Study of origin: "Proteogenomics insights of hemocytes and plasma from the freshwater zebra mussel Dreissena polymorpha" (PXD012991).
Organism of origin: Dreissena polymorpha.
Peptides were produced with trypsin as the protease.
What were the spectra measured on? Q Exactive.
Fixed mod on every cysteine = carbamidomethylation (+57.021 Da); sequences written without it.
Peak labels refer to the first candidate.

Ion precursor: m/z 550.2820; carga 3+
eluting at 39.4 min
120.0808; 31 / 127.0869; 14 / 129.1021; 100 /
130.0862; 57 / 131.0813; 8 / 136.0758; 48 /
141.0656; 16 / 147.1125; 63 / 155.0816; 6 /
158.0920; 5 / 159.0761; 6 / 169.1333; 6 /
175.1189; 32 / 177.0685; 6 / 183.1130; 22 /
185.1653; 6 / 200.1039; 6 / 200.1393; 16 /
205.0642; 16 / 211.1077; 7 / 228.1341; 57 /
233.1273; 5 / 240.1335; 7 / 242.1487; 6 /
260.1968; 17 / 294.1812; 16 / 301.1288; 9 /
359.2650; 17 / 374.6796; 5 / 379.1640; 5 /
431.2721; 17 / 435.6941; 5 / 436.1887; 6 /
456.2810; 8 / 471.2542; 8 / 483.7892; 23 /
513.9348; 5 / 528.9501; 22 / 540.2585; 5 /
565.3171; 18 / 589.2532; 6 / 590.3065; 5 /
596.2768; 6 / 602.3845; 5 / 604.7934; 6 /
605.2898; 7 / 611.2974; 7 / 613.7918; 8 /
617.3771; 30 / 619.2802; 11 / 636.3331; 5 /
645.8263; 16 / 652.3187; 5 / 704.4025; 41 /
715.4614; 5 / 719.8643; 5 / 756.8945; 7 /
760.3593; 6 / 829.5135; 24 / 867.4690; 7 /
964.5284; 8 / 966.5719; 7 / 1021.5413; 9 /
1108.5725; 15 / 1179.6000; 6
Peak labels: 147.1125: y1, 260.1968: y2, 359.2650: y3, 602.3845: y5, 829.5135: y7, 966.5719: y8, 483.7892: y8(2+), 565.3171: y9(2+), 205.0642: b2, 129.1021: y1-H2O, 130.0862: y1-NH3, 456.2810: y4-H2O, 141.0656: b2-CH4SO, 177.0685: a2, 528.9501: parent-CH4SO(3+), 471.2542: int NLKD, 136.0758: imm(Y)
ID: M(ox)GSEVYHNLKDVIK
Conf.: almost certain, 99%
Precursor mass error: -3.0 ppm
Matched intensity: 46%
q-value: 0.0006
Protein's organism: Dreissena polymorpha
Neutral mass: 1647.824 Da
Order taken from the database: M1-G2, S3-V5, N8-L9, K10-D11